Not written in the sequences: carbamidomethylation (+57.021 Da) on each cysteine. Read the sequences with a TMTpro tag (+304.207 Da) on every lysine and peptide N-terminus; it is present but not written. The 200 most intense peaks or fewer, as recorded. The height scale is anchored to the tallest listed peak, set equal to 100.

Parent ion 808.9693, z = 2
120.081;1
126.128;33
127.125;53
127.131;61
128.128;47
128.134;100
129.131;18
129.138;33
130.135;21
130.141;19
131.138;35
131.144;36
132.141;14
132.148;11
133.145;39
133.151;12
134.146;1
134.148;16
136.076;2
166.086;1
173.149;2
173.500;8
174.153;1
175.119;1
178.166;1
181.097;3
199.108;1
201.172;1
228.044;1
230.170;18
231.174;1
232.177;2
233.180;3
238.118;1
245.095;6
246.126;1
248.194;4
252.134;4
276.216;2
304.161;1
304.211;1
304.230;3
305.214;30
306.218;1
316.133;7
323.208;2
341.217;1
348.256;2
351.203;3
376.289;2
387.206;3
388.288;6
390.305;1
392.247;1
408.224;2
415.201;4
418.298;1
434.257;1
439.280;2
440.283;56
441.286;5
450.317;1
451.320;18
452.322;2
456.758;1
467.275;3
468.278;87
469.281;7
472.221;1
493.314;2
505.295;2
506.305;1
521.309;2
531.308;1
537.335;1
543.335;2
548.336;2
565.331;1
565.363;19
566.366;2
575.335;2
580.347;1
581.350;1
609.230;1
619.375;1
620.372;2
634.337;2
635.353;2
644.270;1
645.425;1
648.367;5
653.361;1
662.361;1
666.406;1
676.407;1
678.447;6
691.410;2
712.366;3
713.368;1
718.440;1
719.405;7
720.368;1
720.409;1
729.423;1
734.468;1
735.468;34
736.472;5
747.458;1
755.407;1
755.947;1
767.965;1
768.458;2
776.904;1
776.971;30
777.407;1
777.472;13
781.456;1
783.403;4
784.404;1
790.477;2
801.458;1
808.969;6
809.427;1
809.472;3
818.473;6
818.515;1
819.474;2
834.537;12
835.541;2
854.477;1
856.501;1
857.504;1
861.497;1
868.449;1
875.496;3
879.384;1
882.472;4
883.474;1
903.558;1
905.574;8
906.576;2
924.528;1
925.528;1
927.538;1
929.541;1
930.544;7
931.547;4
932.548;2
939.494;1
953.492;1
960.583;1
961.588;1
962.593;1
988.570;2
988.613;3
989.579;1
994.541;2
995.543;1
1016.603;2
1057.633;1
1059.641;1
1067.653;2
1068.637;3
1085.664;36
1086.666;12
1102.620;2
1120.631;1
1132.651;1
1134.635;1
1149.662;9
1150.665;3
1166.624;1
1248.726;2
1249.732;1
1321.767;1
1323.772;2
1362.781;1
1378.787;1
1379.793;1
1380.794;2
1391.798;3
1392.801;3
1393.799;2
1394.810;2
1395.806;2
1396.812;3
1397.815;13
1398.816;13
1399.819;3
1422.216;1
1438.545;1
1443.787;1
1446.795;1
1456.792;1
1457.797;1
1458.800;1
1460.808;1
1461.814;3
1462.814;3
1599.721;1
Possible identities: {"YPM[+15.9949]AVGLNK": "99%"}
Modified residues: oxidation on M3
Molecular formula: C61[13C]14H123N13[15N]4O19S
Precursor mass error: -0.8 ppm
Explained intensity: 81%
Cleavages seen: 8 of 8
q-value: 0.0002
Neutral mass: 1615.924 Da
Explained peaks: reporter ion = 126.13, reporter ion = 127.13, reporter ion = 127.13, reporter ion = 128.13, reporter ion = 128.13, reporter ion = 129.13, reporter ion = 129.14, reporter ion = 130.14, reporter ion = 130.14, reporter ion = 131.14, reporter ion = 131.14, reporter ion = 132.14, reporter ion = 132.15, reporter ion = 133.15, reporter ion = 133.15, reporter ion = 134.15, reporter ion = 134.15, imm. Y = 136.08, PM[+15.9949] internal = 245.10, intact tag = 305.21, intact tag+i = 306.22, PM[+15.9949]A internal = 316.13, AVGL internal = 341.22, PM[+15.9949]AV internal = 415.20, a1 = 440.28, a1+i = 441.29, y1 = 451.32, y1+i = 452.32, b1 = 468.28, b1+i = 469.28, PM[+15.9949]AVG internal = 472.22, a2 = 537.34, y8-64^2 = 543.34, y2-17 = 548.34, b2 = 565.33, y2 = 565.36, y2+i = 566.37, y8^2 = 575.34, b3-64 = 648.37, y3 = 678.45, b3 = 712.37, b3+i = 713.37, y4-17 = 718.44, b4-64 = 719.41, b4-64+i = 720.41, y4 = 735.47, y4+i = 736.47, a4 = 755.41, precursor-64^2 = 776.97, precursor-64^2+i = 777.47, b4 = 783.40, b4+i = 784.40, precursor^2 = 808.97, precursor^2+i = 809.47, b5-64 = 818.47, b5-64+i = 819.47, y5 = 834.54, y5+i = 835.54, a5 = 854.48, b6-64 = 875.50, b5 = 882.47, b5+i = 883.47, y6 = 905.57, y6+i = 906.58, b6 = 939.49, y7-64 = 988.61, y8-64 = 1085.66, y8-64+i = 1086.67, b8-64 = 1102.62, y8 = 1149.66, y8+i = 1150.67, b8 = 1166.62

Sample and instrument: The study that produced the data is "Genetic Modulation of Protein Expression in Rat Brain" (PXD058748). In terms of species, the sample is from Rattus norvegicus. The sample: material: whole brain. Cleaved with trypsin. The peptide ions were fragmented by HCD; the mass spectrometer was Orbitrap Fusion.